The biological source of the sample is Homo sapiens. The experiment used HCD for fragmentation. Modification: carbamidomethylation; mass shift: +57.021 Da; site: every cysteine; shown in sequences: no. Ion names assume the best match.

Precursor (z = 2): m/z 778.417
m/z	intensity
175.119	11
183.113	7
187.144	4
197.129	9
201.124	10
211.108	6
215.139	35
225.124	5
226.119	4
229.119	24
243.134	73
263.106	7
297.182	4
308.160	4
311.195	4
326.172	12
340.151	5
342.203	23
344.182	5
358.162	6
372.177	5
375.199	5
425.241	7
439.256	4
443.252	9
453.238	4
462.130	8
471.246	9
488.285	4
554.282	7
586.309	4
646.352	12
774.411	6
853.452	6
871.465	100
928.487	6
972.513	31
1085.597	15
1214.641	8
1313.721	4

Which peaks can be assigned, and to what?
- 175.12: y1
- 201.12: internal-EV-CO
- 211.11: internal-EV-H2O
- 215.14: a2
- 225.12: b2-H2O
- 226.12: internal-PQ
- 229.12: internal-EV
- 243.13: b2
- 326.17: internal-ELT-H2O
- 340.15: internal-EVE-H2O
- 342.20: b3
- 344.18: internal-ELT
- 358.16: internal-EVE
- 375.20: y3
- 443.25: a4
- 453.24: b4-H2O
- 471.25: b4
- 488.29: y4
- 646.35: y6
- 774.41: y7
- 853.45: y8-H2O
- 871.47: y8
- 972.51: y9
- 1085.60: y10
- 1214.64: y11

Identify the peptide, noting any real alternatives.
* LEVELTPQGTLAER - very likely, 90%

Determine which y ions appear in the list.
y1, y3, y4, y6, y7, y8, y9, y10 and y11.

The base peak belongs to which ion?
The peak at m/z 871.465 is the ion y8, which here means the last 8 residues (PQGTLAER), charge 1+.